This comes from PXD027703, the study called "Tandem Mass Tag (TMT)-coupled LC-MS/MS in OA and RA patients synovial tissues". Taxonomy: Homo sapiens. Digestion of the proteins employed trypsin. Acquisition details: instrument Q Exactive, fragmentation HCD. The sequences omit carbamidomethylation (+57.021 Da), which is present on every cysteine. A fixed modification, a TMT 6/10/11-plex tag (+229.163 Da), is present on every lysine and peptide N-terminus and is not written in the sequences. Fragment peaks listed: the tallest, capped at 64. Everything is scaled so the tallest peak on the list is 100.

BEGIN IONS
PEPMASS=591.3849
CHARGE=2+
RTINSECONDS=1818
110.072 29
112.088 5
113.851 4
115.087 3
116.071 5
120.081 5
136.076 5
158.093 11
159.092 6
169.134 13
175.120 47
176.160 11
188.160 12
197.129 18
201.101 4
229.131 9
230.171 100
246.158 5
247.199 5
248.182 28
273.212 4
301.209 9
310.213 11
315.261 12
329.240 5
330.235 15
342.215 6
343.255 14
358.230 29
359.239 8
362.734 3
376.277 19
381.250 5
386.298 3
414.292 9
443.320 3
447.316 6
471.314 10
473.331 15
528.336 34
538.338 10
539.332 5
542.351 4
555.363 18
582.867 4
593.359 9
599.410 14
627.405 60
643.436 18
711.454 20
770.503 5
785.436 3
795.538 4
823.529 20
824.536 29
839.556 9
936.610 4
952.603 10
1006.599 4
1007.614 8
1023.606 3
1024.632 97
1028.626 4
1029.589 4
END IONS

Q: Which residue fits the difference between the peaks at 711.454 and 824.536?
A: The gap is 113.082, which matches leucine or isoleucine (L/I), residue mass 113.084.

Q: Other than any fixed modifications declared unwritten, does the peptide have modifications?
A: Negative.

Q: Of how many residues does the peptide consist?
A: 9 residues in total.

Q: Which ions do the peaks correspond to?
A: y1 +R (175.120), y2 +A (246.158), y3 +I (359.239), y5 +PV (555.363), y7 +GV (711.454), y8 +L (824.536), b1 +Q (358.230), b2 +L (471.314), b3 +G (528.336), b4 +V (627.405), b6 +PV (823.529), b7 +I (936.610), y1-NH3 (158.093), y2-NH3 (229.131), y3-NH3 (342.215), y5-NH3 (538.338), a1 (330.235), a2 (443.320), a4 (599.410), parent-NH3++ (582.867), PVI internal (310.213), PVIA internal (381.250), R-NH3 immonium (112.088), tag ion (230.171)

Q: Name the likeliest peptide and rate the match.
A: QLGVPVIAR [99%]

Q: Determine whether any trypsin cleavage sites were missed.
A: Zero.

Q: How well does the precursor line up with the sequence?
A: The calculated m/z is 591.3820, so the error is +4.9 ppm.